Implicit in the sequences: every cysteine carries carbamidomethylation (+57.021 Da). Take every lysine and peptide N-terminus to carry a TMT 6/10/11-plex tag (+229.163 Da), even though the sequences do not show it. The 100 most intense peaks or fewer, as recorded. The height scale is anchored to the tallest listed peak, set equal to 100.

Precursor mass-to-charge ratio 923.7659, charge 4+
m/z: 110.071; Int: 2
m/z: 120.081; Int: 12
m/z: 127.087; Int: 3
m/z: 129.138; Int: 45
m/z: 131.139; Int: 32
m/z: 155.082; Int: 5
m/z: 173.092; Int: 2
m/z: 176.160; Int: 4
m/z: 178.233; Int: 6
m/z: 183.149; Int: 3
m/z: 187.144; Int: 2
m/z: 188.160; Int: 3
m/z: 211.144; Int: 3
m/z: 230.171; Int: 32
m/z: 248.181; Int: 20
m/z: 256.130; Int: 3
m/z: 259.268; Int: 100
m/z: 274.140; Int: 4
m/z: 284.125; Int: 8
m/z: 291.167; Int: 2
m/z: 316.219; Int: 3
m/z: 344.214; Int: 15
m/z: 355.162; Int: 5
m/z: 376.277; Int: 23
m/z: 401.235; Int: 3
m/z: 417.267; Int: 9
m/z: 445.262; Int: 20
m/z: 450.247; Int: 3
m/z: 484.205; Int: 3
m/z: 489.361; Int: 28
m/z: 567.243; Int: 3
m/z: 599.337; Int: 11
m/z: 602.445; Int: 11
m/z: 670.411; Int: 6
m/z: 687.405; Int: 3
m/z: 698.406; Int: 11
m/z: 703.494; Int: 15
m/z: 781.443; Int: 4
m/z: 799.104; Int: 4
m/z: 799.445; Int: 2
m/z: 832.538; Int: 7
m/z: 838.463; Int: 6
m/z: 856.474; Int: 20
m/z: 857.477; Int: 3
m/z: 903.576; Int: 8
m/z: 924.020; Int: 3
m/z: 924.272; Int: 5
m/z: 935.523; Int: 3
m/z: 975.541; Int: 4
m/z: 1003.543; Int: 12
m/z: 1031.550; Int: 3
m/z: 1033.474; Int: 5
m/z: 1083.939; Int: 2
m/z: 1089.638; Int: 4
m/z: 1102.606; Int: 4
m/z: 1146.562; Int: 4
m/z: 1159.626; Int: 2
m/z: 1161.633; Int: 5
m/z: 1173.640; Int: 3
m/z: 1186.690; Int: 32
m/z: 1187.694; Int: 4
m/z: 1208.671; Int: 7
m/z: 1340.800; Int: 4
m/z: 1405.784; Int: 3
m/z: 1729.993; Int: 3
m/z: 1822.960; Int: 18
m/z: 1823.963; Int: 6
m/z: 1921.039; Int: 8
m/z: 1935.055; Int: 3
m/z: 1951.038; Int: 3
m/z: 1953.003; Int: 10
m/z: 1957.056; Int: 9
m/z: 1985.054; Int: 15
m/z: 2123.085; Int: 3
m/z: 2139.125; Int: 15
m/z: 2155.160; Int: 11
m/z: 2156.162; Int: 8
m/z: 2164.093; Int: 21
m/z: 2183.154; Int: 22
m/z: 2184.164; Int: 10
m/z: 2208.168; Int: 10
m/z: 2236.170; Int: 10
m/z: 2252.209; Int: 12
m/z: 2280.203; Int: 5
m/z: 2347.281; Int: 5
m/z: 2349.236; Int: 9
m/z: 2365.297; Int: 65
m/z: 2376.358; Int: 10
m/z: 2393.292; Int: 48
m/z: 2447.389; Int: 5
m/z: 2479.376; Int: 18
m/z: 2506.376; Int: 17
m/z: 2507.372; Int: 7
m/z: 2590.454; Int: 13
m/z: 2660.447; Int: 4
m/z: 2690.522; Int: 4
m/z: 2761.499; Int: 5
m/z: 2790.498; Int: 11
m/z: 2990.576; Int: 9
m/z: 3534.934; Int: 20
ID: no peptide assigned

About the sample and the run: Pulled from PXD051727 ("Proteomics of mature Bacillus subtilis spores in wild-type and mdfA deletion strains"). The sample is from Bacillus subtilis PY79. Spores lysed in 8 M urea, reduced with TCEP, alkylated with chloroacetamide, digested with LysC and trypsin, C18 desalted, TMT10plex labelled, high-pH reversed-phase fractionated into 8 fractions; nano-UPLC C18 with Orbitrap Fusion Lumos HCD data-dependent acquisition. Cleaved with trypsin.